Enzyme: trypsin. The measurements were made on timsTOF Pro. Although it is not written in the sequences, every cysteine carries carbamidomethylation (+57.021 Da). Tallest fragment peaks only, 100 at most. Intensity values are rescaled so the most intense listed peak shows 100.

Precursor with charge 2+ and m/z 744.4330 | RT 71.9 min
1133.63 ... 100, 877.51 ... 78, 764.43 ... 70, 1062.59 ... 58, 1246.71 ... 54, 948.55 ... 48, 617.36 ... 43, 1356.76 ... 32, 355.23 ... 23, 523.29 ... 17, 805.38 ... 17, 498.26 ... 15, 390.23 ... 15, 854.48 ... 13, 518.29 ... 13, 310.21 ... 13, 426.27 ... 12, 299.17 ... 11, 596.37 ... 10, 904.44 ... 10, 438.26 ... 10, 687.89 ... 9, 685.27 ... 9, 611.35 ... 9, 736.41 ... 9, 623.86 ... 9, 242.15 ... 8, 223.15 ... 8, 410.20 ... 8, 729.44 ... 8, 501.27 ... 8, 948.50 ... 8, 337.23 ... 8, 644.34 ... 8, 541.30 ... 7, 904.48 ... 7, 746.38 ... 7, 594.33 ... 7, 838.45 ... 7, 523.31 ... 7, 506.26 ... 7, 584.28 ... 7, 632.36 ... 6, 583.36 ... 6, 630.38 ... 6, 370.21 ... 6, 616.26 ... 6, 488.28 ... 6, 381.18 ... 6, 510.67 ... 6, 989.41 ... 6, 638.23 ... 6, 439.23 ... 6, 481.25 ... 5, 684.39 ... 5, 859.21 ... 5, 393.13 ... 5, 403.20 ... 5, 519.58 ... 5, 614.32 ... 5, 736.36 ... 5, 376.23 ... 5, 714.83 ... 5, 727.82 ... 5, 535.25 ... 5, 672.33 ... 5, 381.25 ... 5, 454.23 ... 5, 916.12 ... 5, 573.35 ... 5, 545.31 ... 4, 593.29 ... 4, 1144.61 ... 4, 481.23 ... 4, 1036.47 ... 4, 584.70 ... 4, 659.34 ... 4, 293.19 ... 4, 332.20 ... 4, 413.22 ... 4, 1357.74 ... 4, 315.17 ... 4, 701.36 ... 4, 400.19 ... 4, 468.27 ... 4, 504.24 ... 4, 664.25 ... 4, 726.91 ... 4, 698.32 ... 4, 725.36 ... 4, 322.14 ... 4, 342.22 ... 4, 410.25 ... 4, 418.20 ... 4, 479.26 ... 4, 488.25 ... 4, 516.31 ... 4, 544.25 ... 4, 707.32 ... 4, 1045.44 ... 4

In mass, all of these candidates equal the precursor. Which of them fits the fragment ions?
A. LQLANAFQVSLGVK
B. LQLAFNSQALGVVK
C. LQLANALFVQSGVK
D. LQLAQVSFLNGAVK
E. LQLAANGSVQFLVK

LQLANALFVQSGVK, option C. Counting the matched b and y ions gives 11 for A, 9 for B, 15 for C, 9 for D and 11 for E.

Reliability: 0.99
Matched peaks: 390.23 y4, 518.29 y5, 617.36 y6, 764.43 y7, 877.51 y8, 948.55 y9, 1062.59 y10, 1133.63 y11, 1246.71 y12, 623.86 y12++, 687.89 y13++, 242.15 b2, 355.23 b3, 426.27 b4, 611.35 b6, 501.27 y5-NH3, 1356.76 y13-H2O, 1357.74 y13-NH3, 337.23 b3-H2O, 523.29 b5-NH3, 594.33 b6-NH3, 854.48 b8-NH3, 583.36 a6, 299.17 internal LAN, 315.17 internal VQS, 370.21 internal LANA